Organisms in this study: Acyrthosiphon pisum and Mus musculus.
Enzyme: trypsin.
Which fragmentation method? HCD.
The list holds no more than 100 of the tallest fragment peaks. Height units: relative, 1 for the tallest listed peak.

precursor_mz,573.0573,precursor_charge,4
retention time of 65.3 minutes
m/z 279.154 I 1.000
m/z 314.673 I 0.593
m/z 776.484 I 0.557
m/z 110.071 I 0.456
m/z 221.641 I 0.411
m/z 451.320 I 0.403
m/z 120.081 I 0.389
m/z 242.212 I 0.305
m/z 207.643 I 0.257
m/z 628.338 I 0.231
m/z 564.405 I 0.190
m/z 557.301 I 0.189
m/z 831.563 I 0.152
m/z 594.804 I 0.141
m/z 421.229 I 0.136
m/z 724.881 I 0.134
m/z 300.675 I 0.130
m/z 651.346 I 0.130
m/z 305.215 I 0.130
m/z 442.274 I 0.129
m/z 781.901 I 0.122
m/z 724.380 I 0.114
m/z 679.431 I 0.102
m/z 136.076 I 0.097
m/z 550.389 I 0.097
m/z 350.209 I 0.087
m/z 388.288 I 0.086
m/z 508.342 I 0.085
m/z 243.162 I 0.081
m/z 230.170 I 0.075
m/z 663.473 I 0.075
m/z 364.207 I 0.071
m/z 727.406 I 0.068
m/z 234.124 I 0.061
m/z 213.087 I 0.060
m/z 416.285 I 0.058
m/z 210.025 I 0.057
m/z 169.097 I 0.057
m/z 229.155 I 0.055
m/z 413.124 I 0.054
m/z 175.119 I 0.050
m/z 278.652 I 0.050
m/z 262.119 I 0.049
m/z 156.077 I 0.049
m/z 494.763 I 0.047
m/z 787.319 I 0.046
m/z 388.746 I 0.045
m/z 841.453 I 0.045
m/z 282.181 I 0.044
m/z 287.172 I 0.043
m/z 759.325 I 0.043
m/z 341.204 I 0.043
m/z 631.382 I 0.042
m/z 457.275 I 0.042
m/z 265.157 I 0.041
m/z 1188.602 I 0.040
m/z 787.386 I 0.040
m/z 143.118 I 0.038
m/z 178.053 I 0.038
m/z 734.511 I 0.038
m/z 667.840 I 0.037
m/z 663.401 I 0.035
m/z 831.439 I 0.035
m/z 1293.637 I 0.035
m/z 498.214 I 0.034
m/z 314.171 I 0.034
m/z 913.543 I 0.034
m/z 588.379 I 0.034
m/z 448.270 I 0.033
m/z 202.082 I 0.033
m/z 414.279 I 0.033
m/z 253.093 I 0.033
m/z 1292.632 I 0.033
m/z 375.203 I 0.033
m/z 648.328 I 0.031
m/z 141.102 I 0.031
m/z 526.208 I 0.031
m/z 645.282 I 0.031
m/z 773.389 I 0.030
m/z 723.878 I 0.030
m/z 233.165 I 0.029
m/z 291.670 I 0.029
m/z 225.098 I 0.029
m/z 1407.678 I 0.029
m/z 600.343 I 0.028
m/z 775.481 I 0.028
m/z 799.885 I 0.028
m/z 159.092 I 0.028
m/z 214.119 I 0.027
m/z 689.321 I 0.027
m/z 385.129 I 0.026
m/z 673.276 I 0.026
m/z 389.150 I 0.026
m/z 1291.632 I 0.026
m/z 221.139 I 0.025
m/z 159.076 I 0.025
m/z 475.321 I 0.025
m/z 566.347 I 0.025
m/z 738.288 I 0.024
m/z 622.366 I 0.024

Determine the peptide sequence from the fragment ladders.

The 4+ precursor at m/z 573.0573 corresponds to a neutral mass of 2288.200 Da.

Starting from water plus a proton (19.018), the y series reads from the C-terminus:
y1 451.320: +432.302 = K(+304.21)
y2 564.405: +113.085 = L/I
y3 679.431: +115.026 = D
y4 776.484: +97.053 = P
y5 913.543: +137.059 = H
y7 1188.602: +275.059 = maybe C(+57.02) + D; order not shown
Between the last y ion and the whole peptide (MH+): 1100.61 = residues left unassigned

The b series is read from the N-terminus and starts from a proton (1.007):
b1 442.274: +441.267 = H with the terminal +304.21
b2 557.301: +115.027 = D
b3 628.338: +71.037 = A
b4 727.406: +99.068 = V
b5 841.453: +114.047 = N

Across the two ladders, b 841.453 to the complement of y 1188.602: 260.16 = maybe F + L/I; order not shown

So far the sequence reads [TMTpro]-HDAVN[gap 260.16][gap 275.059]HPDLK[TMTpro], with masses in place of the unread parts. Leu and Ile weigh the same, so both are written L.

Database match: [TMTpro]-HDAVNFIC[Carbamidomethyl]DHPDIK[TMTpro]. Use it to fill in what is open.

260.16 Da is FI, whose residues add up to 260.152.
275.059 Da is C[Carbamidomethyl]D, whose residues add up to 275.058.
Calculated mass 2288.187 Da; observed 2288.200 Da.

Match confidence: 0.99
Fragment assignments: 110.071 immonium H; 120.081 immonium F; 213.087 internal PD; 214.119 internal VN; 221.641 b1 2+; 225.098 internal DH-CO; 234.124 internal NF-CO; 253.093 internal DH; 262.119 internal NF; 279.154 b2 2+; 305.215 whole tag; 314.673 b3 2+; 364.207 b4 2+; 375.203 internal NFI; 388.746 y4 2+; 389.150 internal IC[Carbamidomethyl]D; 413.124 internal C[Carbamidomethyl]DH; 414.279 a1; 421.229 b5 2+; 442.274 b1; 448.270 y5-H2O 2+; 451.320 y1; 457.275 y5 2+; 494.763 b6 2+; 526.208 internal IC[Carbamidomethyl]DH; 557.301 b2; 564.405 y2; 594.804 y7 2+; 600.343 a3; 628.338 b3; 651.346 y8 2+; 679.431 y3; 724.881 y9 2+; 727.406 b4; 773.389 y10-NH3 2+; 776.484 y4; 781.901 y10 2+; 831.439 y11 2+; 841.453 b5; 913.543 y5; 1188.602 y7